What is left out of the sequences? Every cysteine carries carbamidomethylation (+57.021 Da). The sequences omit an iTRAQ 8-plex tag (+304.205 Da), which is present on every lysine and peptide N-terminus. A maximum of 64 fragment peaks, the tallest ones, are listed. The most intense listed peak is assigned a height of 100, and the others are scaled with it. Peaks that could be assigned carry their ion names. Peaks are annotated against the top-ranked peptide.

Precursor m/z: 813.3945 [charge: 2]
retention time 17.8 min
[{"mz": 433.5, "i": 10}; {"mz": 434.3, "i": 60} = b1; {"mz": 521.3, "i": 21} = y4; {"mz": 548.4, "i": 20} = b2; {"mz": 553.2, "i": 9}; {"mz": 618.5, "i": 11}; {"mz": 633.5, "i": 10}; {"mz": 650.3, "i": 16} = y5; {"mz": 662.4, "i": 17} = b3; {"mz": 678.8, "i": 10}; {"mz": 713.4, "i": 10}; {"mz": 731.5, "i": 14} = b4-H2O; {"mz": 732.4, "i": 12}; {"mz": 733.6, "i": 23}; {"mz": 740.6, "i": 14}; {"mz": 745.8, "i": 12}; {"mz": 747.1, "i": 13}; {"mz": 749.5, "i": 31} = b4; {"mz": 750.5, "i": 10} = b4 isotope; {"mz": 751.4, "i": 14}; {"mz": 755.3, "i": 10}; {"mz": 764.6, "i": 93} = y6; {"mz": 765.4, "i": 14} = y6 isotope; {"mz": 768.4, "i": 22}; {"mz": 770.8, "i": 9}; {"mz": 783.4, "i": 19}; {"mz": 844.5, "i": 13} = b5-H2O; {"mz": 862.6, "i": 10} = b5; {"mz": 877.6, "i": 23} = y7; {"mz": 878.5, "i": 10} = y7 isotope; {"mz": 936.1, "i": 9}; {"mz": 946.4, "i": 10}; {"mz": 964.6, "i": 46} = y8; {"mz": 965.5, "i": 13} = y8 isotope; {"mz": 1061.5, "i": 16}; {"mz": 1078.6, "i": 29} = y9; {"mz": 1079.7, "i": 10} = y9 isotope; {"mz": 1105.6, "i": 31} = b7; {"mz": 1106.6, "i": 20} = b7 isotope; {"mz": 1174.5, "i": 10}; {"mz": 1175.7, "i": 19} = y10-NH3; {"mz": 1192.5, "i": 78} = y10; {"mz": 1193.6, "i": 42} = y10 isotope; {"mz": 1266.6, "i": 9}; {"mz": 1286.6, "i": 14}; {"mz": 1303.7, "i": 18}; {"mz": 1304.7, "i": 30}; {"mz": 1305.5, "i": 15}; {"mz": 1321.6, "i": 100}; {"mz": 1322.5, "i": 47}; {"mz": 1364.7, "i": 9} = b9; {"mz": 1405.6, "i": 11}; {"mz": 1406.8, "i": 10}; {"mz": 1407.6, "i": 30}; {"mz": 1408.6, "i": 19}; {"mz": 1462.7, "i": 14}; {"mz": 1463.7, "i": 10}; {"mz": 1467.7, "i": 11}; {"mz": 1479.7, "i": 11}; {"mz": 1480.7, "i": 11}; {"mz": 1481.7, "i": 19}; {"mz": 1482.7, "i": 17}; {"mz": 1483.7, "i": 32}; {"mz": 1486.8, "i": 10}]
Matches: {"ENNSLNECVSR": "high, 99%"}
Formula: C57[13C]7H108N21[15N]O25S; Monoisotopic mass: 1624.7782 Da; Precursor error: -2.3 ppm; Intensity explained: 48%; Bond coverage: 8 of 10; Order not shown by the fragments: C8-V9, S10-R11

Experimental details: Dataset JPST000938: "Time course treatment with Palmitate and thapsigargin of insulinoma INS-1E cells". Organism(s): Rattus rattus. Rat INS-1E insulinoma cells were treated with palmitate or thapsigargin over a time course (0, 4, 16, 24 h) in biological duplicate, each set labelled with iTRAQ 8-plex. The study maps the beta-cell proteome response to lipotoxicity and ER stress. Experimental condition: material: INS-1E insulinoma cells; strain: INS-1E. Digestion of the proteins employed trypsin. Acquisition: CID on LTQ Orbitrap Velos. The fragment scans are low resolution (about ±0.5 m/z).